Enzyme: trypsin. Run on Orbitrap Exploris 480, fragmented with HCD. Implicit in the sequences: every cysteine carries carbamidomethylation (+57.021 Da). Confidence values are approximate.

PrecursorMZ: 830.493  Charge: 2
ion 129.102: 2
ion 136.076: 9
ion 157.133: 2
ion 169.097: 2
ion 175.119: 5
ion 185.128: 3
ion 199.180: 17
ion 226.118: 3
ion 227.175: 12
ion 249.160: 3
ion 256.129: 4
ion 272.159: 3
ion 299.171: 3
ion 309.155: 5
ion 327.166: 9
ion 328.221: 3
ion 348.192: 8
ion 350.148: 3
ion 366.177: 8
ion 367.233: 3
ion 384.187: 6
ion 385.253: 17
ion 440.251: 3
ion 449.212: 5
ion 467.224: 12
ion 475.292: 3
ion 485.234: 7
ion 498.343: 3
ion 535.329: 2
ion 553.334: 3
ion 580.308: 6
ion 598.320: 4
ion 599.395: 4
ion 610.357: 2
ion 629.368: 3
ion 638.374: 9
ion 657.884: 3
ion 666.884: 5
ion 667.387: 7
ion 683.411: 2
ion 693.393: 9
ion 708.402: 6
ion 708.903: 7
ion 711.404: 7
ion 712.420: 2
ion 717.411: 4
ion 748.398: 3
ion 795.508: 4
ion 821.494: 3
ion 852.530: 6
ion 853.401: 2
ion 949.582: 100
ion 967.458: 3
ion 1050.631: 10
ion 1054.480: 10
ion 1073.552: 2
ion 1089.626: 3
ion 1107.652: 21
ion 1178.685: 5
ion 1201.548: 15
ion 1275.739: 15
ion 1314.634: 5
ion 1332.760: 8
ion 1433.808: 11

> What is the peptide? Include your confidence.
LITGPAGTPGPVTLPIR
How sure: 99%

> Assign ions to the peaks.
y9 949.582; y11 1107.652; a2 199.180; y3 385.253; b14 1275.739; b2 227.175; y15 1433.808; y10 1050.631; TGPA internal 327.166; y13²⁺ 638.374; b8-H2O 693.393; y14 1332.760; b8 711.404; y15-H2O²⁺ isotope 708.903; y14²⁺ isotope 667.387; y15-H2O²⁺ 708.402; y8 852.530; y14²⁺ 666.884; y1 175.119; y12 1178.685; y7 795.508; TGP internal 256.129; y15²⁺ 717.411; GPA internal 226.118; y14-H2O²⁺ 657.884; y4 498.343; b4-H2O 367.233; b6 553.334; prec-H2O²⁺ 821.494; ITG internal 272.159; b3 328.221; y13-H2O²⁺ 629.368; y9²⁺ 475.292; b7 610.357; a8 683.411; PA internal 169.097; b6-H2O 535.329
Probable co-eluting peptide: ALYIFSNGEDTLYR (2+, m/z 831.41): b2 185.128; b3 348.192; y7 853.401; y9 1054.480; y10 1201.548; y11 1314.634